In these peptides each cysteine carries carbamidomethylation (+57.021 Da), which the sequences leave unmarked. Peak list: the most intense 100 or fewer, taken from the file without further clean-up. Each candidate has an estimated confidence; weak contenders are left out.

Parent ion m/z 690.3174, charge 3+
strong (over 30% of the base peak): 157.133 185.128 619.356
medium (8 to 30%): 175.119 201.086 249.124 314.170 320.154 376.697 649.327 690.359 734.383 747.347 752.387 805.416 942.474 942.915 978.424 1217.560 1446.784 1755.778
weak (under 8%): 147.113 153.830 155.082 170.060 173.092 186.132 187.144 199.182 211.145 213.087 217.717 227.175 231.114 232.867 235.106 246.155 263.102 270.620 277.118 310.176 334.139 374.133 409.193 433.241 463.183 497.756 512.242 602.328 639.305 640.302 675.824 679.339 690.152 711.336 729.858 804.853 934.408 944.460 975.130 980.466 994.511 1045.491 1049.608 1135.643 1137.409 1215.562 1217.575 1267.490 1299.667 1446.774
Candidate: LAEFDFEGW(diox)HADPYIAR, probable, 85% or none of these, unlikely, 15%
Modifications: dioxidation on W9
Precursor error: -1.1 ppm
Backbone bonds with an ion: 12 of 16
Observed mass: 2067.930 Da
Annotation: 175.119 y1; 246.155 y2; 619.356 y5; 310.176 y5++; 734.383 y6; 805.416 y7; 942.474 y8; 1217.575 y10; 747.347 y12++; 804.853 y13++; 1755.778 y14; 942.915 y15++; 978.424 y16++; 185.128 b2; 314.170 b3; 602.328 y5-NH3; 934.408 y15-NH3++; 157.133 a2; 173.092 int. AE-CO; 201.086 int. AE; 213.087 int. DP; 235.106 int. FD-CO; 249.124 int. EF-CO; 263.102 int. FD; 277.118 int. EF; 334.139 int. FEG; 463.183 int. AEFD; 186.132 b2 isotope

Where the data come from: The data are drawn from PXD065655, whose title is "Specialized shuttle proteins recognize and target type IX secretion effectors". Species: Flavobacterium johnsoniae. Experimental condition: strain: CJ1827 (streptomycin-resistant derivative of ATCC 17061); material: cell lysate; medium: Casitone Yeast Extract (CYE); extract: anti-GFP co-immunoprecipitation after DSSO cross-linking. Protein digestion was performed with trypsin. The instrument was Q Exactive Plus. The peak lists were processed by MaxQuant, which moves fragments of known charge to their 1+ m/z.